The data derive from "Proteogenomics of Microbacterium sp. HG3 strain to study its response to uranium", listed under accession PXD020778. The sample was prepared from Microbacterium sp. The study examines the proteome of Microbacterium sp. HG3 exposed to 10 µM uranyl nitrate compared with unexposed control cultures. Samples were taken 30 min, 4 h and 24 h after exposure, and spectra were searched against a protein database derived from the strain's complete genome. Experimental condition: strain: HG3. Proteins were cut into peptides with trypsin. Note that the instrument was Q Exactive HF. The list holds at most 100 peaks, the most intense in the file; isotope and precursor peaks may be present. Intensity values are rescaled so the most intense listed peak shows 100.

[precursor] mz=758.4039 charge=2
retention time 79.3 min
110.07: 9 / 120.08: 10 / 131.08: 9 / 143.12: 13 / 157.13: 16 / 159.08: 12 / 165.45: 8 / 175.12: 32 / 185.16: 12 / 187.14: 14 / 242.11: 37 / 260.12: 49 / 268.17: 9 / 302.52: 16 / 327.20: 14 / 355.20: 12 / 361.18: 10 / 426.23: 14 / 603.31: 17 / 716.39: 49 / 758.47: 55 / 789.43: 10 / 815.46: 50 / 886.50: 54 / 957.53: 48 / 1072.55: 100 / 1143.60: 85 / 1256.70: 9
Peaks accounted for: 1072.55 (y10) | 1143.60 (y11) | 886.50 (y8) | 815.46 (y7) | 716.39 (y6) | 260.12 (b3) | 957.53 (y9) | 242.11 (b3-18) | 175.12 (y1) | 603.31 (y5) | 426.23 (b5-18) | 159.08 (b2) | 355.20 (b4-18) | 361.18 (y3) | 1256.70 (y12) | 131.08 (a2)
Call: TGTLADAAVLIEGER
Confidence in the match: 0.99
Precursor mass error: -0.5 ppm; Intensity explained: 76%; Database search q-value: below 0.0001; Order taken from the database: T1-G2, I11-E12, G13-E14